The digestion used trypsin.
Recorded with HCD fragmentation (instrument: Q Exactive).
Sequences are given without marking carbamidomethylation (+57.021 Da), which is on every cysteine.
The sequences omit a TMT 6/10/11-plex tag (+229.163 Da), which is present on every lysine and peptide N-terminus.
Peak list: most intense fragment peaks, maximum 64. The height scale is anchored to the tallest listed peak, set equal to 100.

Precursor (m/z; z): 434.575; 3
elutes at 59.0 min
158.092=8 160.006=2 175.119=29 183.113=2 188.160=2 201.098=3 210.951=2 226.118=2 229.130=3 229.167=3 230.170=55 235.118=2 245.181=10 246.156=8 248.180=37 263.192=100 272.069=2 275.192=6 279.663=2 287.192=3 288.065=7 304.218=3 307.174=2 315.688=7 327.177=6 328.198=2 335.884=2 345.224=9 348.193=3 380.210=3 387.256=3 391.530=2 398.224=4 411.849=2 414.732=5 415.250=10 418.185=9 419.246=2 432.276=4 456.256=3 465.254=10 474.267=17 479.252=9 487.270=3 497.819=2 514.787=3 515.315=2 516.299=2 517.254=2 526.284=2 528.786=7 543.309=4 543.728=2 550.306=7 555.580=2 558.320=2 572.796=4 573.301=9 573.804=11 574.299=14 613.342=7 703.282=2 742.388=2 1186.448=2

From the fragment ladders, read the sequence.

The uncharged mass of the precursor at m/z 434.575 (3+) is 1300.703 Da.

y ions read from the C-terminal end; the starting point is water plus a proton (19.018):
y1 175.119: +156.101 = R
y2 246.156: +71.037 = A
y3 345.224: +99.068 = V
y4 474.267: +129.043 = E
Last y -> MH+ (whole peptide): 827.44 = a gap of unknown composition

b-ion series, N-terminus onward, starting at 1.007 (a proton):
b1 287.192: +286.185 = G with the terminal +229.16
b2 415.250: +128.058 = Q
b3 543.309: +128.059 = Q

Across the two ladders, b 543.309 to the complement of y 474.267: 285.14 = a gap that may be E + R, or V + W (this step gives no order)

Partial sequence: GQQ[gap 285.14]EVAR.

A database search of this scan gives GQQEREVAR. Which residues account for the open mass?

- ER: calculated 285.144, observed 285.14
Peptide mass: 1300.705 Da (calculated).

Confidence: 0.99
Ions assigned: 158.09 y1-NH3, 175.12 y1, 229.13 y2-NH3, 230.17 tag ion, 246.16 y2, 287.19 b1, 307.17 y5-NH3(2+), 315.69 y5(2+), 328.20 y3-NH3, 345.22 y3, 380.21 y6(2+), 387.26 a2, 398.22 b2-NH3, 414.73 b5(2+), 415.25 b2, 456.26 y4-H2O, 474.27 y4, 479.25 b6(2+), 515.32 a3, 526.28 b3-NH3, 528.79 b7(2+), 543.31 b3, 613.34 y5-NH3, 742.39 y6-NH3